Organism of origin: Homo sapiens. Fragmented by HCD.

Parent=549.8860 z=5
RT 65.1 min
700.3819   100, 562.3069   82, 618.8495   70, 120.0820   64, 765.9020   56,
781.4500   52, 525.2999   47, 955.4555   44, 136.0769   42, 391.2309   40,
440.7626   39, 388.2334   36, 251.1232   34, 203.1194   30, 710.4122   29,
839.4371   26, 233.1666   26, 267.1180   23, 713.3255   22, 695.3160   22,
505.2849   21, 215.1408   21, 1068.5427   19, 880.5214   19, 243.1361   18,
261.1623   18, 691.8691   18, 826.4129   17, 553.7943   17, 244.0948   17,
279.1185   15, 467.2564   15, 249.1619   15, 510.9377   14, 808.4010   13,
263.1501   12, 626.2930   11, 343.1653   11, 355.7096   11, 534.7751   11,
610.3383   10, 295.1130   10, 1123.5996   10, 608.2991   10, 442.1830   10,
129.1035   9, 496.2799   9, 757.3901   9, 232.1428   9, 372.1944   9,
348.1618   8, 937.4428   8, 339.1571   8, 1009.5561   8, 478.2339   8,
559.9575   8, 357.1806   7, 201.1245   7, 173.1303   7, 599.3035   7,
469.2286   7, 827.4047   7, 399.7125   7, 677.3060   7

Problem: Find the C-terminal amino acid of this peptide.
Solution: The residue is arginine (R).

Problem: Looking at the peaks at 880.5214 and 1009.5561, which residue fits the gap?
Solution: Spacing 129.0347 -> glutamate (E), residue mass 129.0426.

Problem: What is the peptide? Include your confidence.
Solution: GTTHQTSLELFMYLNEVAGKHGVGR
ID confidence: 0.99
Lower-ranked matches: n/a

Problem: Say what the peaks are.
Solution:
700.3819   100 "y13++", 562.3069   82 "y11++", 618.8495   70 "y12++", 120.0820   64 "Imm-F", 765.9020   56 "y14++",
781.4500   52 "y8", 525.2999   47 "?", 955.4555   44 "b9", 136.0769   42 "Imm-Y", 391.2309   40 "y8++",
440.7626   39 "y9++", 388.2334   36 "y4", 251.1232   34 "int. FM-CO", 203.1194   30 "?", 710.4122   29 "y7",
839.4371   26 "y15++", 233.1666   26 "int. LF-CO", 267.1180   23 "int. MY-CO", 713.3255   22 "b7", 695.3160   22 "b7-H2O",
505.2849   21 "y10++", 215.1408   21 "int. LE-CO", 1068.5427   19 "b10", 880.5214   19 "y9", 243.1361   18 "int. LE",
261.1623   18 "int. LF", 691.8691   18 "y13-NH3++", 826.4129   17 "b8", 553.7943   17 "y11-NH3++", 244.0948   17 "int. NE",
279.1185   15 "int. FM", 467.2564   15 "y13+++", 249.1619   15 "?", 510.9377   14 "y14+++", 808.4010   13 "b8-H2O",
263.1501   12 "y5++", 626.2930   11 "b6", 343.1653   11 "int. NEV", 355.7096   11 "y7++", 534.7751   11 "b10++",
610.3383   10 "y12-NH3++", 295.1130   10 "int. MY", 1123.5996   10 "y11", 608.2991   10 "?", 442.1830   10 "int. FMY",
129.1035   9 "?", 496.2799   9 "y10-H2O++", 757.3901   9 "y14-NH3++", 232.1428   9 "y2", 372.1944   9 "?",
348.1618   8 "b7-H2O++", 937.4428   8 "b9-H2O", 339.1571   8 "?", 1009.5561   8 "y10", 478.2339   8 "b9++",
559.9575   8 "y15+++", 357.1806   7 "int. LNE", 201.1245   7 "int. SL", 173.1303   7 "int. SL-CO", 599.3035   7 "b11-H2O++",
469.2286   7 "b9-H2O++", 827.4047   7 "?", 399.7125   7 "?", 677.3060   7 "?"

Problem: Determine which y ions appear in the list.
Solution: y2, y4, y5, y7, y8, y9, y10, y11, y12, y13, y14 and y15.

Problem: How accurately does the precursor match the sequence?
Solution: The mass error is +8.4 ppm, as the calculated m/z is 549.8814.

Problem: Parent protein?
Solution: Argininosuccinate synthase (ASS1, P00966), residues 241 to 265.